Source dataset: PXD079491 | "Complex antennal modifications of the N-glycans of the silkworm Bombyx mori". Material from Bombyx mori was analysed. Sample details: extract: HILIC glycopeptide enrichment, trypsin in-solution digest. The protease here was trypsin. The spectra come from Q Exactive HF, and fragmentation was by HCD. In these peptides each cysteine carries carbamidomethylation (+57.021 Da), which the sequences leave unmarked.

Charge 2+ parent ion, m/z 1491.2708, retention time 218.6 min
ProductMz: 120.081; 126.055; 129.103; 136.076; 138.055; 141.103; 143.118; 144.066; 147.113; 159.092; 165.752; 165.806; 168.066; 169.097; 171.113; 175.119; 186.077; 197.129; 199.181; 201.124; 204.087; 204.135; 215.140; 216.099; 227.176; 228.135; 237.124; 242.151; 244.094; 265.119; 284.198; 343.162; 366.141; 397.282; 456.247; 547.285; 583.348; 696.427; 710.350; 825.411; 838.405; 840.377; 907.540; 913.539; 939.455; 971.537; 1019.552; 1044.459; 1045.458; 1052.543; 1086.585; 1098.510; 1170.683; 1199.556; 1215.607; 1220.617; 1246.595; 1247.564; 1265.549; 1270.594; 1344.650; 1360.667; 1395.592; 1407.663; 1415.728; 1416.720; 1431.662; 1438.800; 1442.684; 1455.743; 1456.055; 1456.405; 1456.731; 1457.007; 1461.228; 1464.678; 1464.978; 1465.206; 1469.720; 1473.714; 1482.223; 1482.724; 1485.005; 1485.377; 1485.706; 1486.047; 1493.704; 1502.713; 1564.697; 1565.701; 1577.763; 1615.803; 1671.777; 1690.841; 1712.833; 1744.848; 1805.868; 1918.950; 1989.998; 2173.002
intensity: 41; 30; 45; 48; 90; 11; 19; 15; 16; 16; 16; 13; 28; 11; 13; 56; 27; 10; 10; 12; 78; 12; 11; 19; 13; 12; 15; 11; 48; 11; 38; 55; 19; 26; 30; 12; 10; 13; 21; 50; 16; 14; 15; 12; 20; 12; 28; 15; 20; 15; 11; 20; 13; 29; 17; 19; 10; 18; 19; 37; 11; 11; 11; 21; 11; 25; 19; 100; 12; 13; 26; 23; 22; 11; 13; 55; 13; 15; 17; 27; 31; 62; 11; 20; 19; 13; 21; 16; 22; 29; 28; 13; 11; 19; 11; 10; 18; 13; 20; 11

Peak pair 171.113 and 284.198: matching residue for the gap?
Here the gap is 113.085, a match for leucine or isoleucine (L/I) with its residue mass of 113.084.

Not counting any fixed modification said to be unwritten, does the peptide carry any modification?
Nope.

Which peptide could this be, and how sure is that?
{"GIILIGEIGGNAEELASEYLTQYNTGQK": "98%"}

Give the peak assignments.
| m/z | ion |
|---|---|
| 129.10 | y1-H2O |
| 136.08 | imm. Y |
| 143.12 | a2 |
| 147.11 | y1 |
| 171.11 | b2 |
| 228.14 | int. IGG |
| 284.20 | b3 |
| 397.28 | b4 |
| 547.29 | y5 |
| 696.43 | b7 |
| 710.35 | y6 |
| 838.41 | y7 |
| 939.46 | y8 |
| 1052.54 | y9 |
| 1199.56 | y22-NH3^2 |
| 1215.61 | y10 |
| 1344.65 | y11 |
| 1431.66 | y12 |
| 1485.71 | y13-NH3 |
| 1502.71 | y13 |
| 1615.80 | y14 |
| 1744.85 | y15 |
| 2173.00 | y20 |

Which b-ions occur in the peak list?
b2, b3, b4 and b7.

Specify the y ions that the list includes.
y1, y5, y6, y7, y8, y9, y10, y11, y12, y13, y14, y15 and y20.